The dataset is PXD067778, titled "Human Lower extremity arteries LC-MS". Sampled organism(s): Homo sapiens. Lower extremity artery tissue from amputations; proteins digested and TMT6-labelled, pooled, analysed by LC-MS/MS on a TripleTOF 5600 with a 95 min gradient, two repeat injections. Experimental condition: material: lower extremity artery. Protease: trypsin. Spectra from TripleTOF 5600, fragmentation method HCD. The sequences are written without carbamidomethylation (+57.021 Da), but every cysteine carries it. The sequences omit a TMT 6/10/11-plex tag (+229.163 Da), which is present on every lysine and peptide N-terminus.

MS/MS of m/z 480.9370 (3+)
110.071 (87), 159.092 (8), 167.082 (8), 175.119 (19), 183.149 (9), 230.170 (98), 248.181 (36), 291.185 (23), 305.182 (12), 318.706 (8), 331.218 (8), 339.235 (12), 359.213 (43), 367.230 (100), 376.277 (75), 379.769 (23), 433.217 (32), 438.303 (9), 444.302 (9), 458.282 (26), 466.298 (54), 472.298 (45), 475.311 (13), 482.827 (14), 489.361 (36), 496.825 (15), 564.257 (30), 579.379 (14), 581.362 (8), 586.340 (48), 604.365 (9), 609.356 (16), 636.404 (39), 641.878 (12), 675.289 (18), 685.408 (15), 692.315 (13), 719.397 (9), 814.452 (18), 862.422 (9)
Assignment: HVIGLQMGSNR (0.99)
Error: +1.5 ppm | Share of listed intensity explained: 50% | Cleavages seen: 8 of 10 | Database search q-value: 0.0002 | Measured neutral mass: 1439.789 Da
Assigned peaks:
110.071: imm. H
175.119: y(1)+
230.170: intact tag
318.706: b(4)++
339.235: a(1)+
367.230: b(1)+
433.217: y(4)+
438.303: a(2)+
466.298: b(2)+
564.257: y(5)+
579.379: b(3)+
636.404: b(4)+
675.289: y(6)-NH3+
692.315: y(6)+
862.422: y(8)+